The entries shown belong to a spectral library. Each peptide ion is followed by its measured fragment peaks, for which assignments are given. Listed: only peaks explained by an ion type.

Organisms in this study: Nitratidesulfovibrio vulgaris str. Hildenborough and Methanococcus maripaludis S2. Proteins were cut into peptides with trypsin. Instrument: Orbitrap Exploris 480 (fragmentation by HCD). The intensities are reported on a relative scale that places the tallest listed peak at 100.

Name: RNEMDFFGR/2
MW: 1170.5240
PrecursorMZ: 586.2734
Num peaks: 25
112.087 10 imm(R-NH3)
120.081 34 imm(F)
157.110 10 y1-H2O
158.093 11 y1-NH3
175.120 31 y1
215.115 14 y2-NH3
362.181 8 y3-NH3
400.194 7 b3
526.279 69 y4
531.236 6 b4
577.267 7 precursor-H2O 2+
577.754 100 precursor-NH3 2+
629.235 17 b5-NH3
641.309 6 y5
646.263 71 b5
772.350 11 y6
776.300 4 b6-NH3
793.332 26 b6
901.394 9 y7
912.407 7 a7
940.399 15 b7
969.429 4 a8
997.426 14 b8
998.408 11 y8-NH3
1015.435 33 y8
Assignment confidence: 99%

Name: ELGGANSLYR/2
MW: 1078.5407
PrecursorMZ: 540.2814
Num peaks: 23
102.055 5 a1
129.067 3 int. GA
175.120 14 y1
186.089 4 int. AN
215.140 52 a2
225.124 16 b2-H2O
243.135 7 b2
282.147 7 b3-H2O
338.184 13 y2
339.168 18 b4-H2O
410.207 6 b5-H2O
410.703 3 y8-NH3 2+
451.268 8 y3
538.300 20 y4
611.279 3 b7-H2O
635.317 11 y5-NH3
652.344 37 y5
706.353 4 y6-NH3
723.383 12 y6
780.401 18 y7
820.401 6 y8-NH3
837.425 100 y8
950.509 3 y9
Assignment confidence: 99%